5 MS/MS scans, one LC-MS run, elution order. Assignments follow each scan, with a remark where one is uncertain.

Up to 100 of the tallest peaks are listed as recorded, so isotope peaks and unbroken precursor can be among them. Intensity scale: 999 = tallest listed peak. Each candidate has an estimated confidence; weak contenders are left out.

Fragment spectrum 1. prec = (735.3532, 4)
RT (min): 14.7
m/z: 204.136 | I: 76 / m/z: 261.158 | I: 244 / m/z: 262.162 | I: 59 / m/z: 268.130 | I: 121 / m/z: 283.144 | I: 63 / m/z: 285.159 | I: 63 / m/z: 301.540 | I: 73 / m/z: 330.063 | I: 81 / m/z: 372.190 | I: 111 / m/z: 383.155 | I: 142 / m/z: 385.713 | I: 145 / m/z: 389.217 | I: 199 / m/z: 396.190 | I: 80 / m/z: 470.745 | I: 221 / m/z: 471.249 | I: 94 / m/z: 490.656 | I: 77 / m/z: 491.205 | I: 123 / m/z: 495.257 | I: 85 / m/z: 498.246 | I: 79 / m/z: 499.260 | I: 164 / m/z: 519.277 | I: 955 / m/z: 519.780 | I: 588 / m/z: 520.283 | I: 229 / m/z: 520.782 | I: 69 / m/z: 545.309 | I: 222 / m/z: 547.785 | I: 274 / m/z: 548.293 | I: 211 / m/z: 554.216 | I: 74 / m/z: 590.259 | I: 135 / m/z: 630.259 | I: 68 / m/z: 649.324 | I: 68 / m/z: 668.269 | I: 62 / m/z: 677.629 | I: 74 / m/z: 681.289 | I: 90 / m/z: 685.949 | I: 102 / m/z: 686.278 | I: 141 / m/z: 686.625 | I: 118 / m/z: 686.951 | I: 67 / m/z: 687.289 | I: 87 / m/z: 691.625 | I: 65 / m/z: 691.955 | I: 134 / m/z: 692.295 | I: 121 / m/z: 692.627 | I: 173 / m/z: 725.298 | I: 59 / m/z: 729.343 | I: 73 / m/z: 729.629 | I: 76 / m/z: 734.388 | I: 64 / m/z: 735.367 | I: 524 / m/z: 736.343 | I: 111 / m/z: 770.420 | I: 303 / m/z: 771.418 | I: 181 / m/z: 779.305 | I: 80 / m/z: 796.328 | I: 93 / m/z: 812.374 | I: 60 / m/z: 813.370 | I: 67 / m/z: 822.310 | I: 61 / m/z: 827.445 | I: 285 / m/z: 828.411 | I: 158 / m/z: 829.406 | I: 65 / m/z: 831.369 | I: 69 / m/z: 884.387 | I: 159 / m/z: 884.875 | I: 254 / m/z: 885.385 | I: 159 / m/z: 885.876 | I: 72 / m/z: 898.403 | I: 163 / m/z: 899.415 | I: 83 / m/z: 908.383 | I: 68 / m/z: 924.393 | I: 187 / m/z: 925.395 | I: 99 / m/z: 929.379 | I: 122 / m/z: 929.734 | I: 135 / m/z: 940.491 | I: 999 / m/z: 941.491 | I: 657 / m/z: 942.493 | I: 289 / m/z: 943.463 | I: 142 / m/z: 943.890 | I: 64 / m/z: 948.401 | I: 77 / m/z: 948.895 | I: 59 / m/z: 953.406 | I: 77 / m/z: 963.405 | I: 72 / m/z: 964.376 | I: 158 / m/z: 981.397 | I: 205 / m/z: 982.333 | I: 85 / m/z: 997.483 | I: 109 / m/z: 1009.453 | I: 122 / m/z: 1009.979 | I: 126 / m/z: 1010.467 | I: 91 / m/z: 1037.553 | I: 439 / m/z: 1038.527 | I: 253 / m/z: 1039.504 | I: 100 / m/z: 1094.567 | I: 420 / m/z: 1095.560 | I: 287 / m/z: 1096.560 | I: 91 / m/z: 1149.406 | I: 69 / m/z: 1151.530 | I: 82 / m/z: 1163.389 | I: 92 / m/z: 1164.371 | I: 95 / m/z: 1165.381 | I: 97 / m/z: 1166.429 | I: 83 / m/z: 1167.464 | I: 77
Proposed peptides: {"GDMGDP(+15.99)GFGGEKGSSPVGPPGPPGSPGVNGQK as its M+2 isotope": "25%", "GDMGDPGFGGEKGSSPVGPP(+15.99)GPPGSPGVNGQK as its M+2 isotope": "25%"}
The site of the modification is ambiguous.
Marked peaks for the leading candidate: 372.190 int. GGEK | 396.190 int. PGSPG | 470.745 y10++ | 471.249 y10++ isotope | 495.257 int. PGSPGV | 519.277 y11++ | 519.780 y11++ isotope | 520.283 y11++ 2nd isotope | 520.782 y11++ 3rd isotope | 545.309 y5 | 547.785 y12++ | 796.328 b17++ | 940.491 y10 | 941.491 y10 isotope | 942.493 y10 2nd isotope | 1037.553 y11 | 1094.567 y12

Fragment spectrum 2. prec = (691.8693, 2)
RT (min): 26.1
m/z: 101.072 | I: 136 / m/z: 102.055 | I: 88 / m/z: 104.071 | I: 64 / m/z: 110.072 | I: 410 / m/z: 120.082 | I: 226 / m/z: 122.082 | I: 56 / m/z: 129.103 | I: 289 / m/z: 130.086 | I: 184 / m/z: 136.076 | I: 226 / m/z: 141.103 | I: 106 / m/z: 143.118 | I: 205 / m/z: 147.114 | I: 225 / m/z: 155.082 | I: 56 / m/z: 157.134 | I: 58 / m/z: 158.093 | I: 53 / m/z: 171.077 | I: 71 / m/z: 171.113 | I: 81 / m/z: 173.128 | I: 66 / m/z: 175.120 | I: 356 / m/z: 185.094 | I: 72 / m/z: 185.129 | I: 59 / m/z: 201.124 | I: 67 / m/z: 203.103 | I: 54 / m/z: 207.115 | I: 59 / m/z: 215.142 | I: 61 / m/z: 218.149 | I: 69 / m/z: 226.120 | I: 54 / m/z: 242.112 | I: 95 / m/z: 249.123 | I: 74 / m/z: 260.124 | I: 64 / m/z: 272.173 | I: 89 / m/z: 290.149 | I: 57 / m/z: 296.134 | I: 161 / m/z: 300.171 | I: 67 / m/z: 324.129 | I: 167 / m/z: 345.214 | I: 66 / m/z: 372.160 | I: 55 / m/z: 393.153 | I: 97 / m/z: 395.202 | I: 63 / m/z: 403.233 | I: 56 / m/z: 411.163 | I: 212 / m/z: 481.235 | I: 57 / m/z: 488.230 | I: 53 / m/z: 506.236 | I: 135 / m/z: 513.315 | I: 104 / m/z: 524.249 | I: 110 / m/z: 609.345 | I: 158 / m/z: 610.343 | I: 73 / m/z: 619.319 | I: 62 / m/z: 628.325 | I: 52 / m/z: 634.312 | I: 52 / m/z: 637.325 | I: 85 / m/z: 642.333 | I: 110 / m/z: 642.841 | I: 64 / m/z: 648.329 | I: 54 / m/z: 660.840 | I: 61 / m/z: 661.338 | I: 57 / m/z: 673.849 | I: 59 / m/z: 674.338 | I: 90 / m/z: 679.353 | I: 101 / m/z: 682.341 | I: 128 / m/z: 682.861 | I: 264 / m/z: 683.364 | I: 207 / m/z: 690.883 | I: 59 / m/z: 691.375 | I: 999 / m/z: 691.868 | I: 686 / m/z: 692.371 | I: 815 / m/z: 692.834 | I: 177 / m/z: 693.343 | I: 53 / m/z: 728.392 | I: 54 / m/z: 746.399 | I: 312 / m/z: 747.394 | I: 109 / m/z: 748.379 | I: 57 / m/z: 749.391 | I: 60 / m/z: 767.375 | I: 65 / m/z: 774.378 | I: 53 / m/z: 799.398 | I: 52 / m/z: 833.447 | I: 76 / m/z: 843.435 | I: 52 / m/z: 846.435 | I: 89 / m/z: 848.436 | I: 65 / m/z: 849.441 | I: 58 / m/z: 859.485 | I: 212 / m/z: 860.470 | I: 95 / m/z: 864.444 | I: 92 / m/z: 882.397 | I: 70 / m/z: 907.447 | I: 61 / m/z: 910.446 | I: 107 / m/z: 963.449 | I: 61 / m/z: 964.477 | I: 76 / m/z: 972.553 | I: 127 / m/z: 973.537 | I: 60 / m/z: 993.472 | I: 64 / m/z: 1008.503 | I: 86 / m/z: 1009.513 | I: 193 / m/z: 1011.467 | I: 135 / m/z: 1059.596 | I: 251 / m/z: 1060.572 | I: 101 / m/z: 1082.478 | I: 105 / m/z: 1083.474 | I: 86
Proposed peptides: {"(+27.99)-TGHSLLHTLYGR": "85%"}
Calculated monoisotopic mass: 1381.7102 Da; Species: Homo sapiens
Marked peaks: 102.055 a1 | 110.072 immonium H | 136.076 immonium Y | 158.093 y1-NH3 | 175.120 y1 | 296.134 a3 | 324.129 b3 | 393.153 b4-H2O | 395.202 y3 | 411.163 b4 | 506.236 b5-H2O | 524.249 b5 | 609.345 y5 | 610.343 y5 isotope | 619.319 b6-H2O | 637.325 b6 | 682.861 precursor-H2O++ | 683.364 precursor-H2O++ isotope | 728.392 y6-H2O | 746.399 y6 | 774.378 b7 | 859.485 y7 | 972.553 y8 | 1059.596 y9

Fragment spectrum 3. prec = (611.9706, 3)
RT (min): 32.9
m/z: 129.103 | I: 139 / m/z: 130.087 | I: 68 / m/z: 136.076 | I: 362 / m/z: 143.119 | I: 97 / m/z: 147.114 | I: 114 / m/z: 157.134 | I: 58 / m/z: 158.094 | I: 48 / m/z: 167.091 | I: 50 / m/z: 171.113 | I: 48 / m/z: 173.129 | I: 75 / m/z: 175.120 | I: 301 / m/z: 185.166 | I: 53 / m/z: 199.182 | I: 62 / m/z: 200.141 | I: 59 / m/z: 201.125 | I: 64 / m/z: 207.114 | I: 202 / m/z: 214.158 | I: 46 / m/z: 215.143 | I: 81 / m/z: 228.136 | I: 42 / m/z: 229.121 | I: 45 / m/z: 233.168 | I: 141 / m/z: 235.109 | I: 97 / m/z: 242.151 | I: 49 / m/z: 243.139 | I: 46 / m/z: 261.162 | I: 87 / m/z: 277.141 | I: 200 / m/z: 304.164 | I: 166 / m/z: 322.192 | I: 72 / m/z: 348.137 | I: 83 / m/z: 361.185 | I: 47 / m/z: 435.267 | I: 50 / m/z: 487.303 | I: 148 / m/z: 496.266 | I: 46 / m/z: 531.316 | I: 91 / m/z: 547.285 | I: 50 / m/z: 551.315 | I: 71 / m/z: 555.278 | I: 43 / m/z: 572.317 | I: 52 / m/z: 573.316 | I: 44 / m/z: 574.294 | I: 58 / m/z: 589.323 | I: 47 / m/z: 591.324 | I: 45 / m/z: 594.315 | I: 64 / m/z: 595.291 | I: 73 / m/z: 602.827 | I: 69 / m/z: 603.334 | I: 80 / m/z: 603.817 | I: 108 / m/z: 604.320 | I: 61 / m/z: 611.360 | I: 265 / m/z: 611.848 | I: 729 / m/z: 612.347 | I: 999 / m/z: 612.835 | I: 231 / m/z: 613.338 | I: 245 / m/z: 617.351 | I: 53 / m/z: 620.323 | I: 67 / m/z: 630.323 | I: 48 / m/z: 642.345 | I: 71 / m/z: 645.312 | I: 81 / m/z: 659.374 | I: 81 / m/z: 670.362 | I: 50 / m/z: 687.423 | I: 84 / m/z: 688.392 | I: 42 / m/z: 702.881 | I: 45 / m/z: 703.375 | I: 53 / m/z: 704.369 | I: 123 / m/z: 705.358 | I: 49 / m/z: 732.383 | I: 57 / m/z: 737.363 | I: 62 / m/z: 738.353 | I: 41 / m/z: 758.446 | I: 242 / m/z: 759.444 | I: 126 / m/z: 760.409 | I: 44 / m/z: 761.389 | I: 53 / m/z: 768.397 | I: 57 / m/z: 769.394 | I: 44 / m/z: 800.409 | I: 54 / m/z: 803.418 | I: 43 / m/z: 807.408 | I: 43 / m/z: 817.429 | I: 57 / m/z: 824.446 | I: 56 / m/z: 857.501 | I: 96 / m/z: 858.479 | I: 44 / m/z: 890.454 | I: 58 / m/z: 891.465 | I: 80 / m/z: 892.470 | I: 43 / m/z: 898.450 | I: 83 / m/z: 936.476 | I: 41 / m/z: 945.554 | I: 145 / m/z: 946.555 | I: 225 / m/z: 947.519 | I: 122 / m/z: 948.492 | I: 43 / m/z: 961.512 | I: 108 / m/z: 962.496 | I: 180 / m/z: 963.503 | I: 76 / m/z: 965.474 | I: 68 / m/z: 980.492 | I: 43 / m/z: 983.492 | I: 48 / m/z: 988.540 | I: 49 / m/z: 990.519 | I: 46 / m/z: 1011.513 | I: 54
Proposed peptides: {"AYNM(+15.99)VDIIH(+57.02)SVVDER": "40%", "AYNM(+15.99)VDIIHSVVD(+57.02)ER": "10%", "AYNM(+15.99)VDIIHSVVDE(+57.02)R": "5%"}
The site of the modification is ambiguous.
Marked peaks for the leading candidate: 136.076 immonium Y | 158.094 y1-NH3 | 175.120 y1 | 207.114 a2 | 235.109 b2 | 304.164 y2 | 620.323 y10++ | 704.369 y6 | 768.397 y13-CH4SO++ | 800.409 y13++ | 898.450 y7 | 1011.513 y8

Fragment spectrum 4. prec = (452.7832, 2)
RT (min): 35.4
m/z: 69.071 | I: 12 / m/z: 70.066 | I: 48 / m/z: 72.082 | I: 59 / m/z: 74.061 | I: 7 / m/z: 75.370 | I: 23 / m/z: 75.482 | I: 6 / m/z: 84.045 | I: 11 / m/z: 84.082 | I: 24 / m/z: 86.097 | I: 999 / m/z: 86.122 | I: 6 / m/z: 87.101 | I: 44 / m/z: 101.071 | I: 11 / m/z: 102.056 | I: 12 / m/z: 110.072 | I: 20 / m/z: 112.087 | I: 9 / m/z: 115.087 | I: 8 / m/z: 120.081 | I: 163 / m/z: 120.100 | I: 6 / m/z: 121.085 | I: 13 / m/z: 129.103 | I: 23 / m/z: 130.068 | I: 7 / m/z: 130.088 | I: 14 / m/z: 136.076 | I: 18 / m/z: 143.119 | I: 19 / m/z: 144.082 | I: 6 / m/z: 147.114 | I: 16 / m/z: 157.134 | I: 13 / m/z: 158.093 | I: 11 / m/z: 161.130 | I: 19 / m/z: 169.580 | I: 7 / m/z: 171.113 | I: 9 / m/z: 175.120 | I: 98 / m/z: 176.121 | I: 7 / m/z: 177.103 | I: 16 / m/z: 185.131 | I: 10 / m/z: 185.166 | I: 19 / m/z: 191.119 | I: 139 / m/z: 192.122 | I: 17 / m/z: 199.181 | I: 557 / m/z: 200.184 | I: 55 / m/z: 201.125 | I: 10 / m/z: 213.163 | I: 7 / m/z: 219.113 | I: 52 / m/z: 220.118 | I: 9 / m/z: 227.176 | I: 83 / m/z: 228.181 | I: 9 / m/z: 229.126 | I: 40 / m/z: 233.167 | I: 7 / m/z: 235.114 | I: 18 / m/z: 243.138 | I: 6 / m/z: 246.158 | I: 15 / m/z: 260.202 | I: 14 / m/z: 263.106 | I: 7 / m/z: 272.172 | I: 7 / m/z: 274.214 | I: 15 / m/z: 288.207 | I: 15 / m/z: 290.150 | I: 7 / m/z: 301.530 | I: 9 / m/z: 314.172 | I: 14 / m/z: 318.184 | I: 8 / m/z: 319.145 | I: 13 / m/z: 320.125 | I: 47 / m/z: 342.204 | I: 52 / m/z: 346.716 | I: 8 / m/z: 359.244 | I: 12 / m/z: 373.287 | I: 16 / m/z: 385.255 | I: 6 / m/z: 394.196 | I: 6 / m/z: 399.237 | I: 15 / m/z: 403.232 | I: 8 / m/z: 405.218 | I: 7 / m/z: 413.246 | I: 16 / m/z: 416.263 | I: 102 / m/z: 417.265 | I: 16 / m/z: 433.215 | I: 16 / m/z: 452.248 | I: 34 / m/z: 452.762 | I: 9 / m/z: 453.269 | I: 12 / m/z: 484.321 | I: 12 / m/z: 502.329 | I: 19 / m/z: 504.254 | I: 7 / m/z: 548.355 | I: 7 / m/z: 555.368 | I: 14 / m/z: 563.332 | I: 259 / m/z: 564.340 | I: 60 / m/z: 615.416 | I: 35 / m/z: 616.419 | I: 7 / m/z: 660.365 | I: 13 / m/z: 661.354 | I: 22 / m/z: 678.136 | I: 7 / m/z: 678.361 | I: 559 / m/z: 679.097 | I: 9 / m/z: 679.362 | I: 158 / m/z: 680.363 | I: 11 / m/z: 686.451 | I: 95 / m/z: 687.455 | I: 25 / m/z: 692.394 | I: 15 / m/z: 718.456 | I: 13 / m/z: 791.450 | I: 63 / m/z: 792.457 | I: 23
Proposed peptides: {"AFALE(+14.02)VIK": "35%", "AFALEVIK(+14.02)": "15%"}
The site of the modification is ambiguous.
Marked peaks for the leading candidate: 72.082 immonium V | 84.082 immonium K-NH3 | 86.097 immonium L/I | 87.101 immonium L/I isotope | 120.081 immonium F | 121.085 immonium F isotope | 129.103 y1-H2O | 130.088 y1-NH3 | 147.114 y1 | 157.134 int. AL-CO | 185.131 int. AL | 185.166 int. VI-CO | 191.119 a2 | 192.122 a2 isotope | 213.163 int. VI | 219.113 b2 | 220.118 b2 isotope | 243.138 int. E(+14.02)V | 260.202 y2 | 290.150 b3 | 403.232 b4 | 484.321 y4-H2O | 502.329 y4 | 615.416 y5 | 616.419 y5 isotope | 686.451 y6 | 687.455 y6 isotope

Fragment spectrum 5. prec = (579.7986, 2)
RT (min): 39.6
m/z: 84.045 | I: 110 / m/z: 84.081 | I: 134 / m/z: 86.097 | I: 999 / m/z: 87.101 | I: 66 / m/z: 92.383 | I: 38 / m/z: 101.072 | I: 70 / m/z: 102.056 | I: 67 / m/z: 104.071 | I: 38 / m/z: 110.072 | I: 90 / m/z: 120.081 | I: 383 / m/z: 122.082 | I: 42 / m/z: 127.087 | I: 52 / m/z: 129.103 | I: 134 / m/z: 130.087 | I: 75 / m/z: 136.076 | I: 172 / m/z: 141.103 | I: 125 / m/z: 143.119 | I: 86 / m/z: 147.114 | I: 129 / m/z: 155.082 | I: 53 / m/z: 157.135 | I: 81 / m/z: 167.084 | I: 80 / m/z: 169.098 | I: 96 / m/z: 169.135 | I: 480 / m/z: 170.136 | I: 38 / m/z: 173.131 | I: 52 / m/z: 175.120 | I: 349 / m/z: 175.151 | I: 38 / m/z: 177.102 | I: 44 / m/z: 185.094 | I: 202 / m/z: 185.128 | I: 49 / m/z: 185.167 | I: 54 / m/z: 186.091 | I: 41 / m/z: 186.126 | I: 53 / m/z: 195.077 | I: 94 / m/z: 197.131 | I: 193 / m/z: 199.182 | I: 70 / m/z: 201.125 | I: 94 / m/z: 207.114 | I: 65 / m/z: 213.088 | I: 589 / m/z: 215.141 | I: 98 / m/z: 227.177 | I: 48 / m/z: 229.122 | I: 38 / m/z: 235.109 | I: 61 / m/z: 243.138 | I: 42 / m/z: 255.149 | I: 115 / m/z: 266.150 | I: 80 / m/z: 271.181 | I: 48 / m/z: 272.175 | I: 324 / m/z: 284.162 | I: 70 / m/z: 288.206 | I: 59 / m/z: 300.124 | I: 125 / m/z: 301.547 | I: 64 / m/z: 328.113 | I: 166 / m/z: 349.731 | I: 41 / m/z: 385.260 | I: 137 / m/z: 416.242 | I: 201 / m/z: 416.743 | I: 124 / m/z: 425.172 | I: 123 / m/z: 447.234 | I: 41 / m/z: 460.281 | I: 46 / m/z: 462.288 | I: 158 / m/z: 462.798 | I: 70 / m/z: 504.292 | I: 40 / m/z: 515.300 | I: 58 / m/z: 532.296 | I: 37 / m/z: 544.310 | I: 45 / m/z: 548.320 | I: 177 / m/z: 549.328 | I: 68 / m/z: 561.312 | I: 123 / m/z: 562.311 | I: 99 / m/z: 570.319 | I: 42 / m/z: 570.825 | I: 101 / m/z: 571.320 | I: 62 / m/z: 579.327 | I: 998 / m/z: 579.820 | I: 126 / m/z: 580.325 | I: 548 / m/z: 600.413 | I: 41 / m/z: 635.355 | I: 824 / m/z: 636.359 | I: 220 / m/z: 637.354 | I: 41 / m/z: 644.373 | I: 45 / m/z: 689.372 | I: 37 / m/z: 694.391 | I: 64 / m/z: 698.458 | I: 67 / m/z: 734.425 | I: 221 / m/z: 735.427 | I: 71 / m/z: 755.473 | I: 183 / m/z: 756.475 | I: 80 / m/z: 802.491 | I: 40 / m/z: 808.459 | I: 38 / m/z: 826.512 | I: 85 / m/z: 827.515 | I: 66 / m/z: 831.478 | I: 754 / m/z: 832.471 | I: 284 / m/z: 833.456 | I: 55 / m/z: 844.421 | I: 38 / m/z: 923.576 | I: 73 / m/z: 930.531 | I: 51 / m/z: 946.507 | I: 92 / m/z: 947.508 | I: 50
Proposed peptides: {"(+27.99)-SPDPVSYIPR": "85%"}
Calculated monoisotopic mass: 1157.5717 Da; Species: Homo sapiens
Marked peaks: 86.097 immonium L/I | 87.101 immonium L/I isotope | 136.076 immonium Y | 169.135 int. PV-CO | 170.136 int. PV-CO isotope | 175.120 y1 | 185.094 a2 | 195.077 b2-H2O | 197.131 int. PV | 213.088 b2 | 255.149 y2-NH3 | 266.150 int. PVS-H2O | 272.175 y2 | 284.162 int. PVS | 300.124 a3 | 328.113 b3 | 385.260 y3 | 416.242 y7++ | 416.743 y7++ isotope | 425.172 b4 | 548.320 y4 | 549.328 y4 isotope | 635.355 y5 | 636.359 y5 isotope | 734.425 y6 | 735.427 y6 isotope | 831.478 y7 | 946.507 y8 | 947.508 y8 isotope

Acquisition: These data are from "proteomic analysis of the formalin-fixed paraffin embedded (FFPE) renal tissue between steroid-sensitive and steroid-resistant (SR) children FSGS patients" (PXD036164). Sample origin: Homo sapiens. Pediatric focal segmental glomerulosclerosis patients were compared by steroid response to find proteins and pathways linked to steroid resistance. Formalin-fixed paraffin-embedded renal biopsies from steroid-sensitive and steroid-resistant patients were profiled by label-free LC-MS/MS proteomics. Recorded for this sample: material: kidney biopsy, formalin-fixed paraffin-embedded; clinical group: focal segmental glomerulosclerosis (children). Proteins were cut into peptides with trypsin. How were the spectra acquired? On Q Exactive HF, using HCD.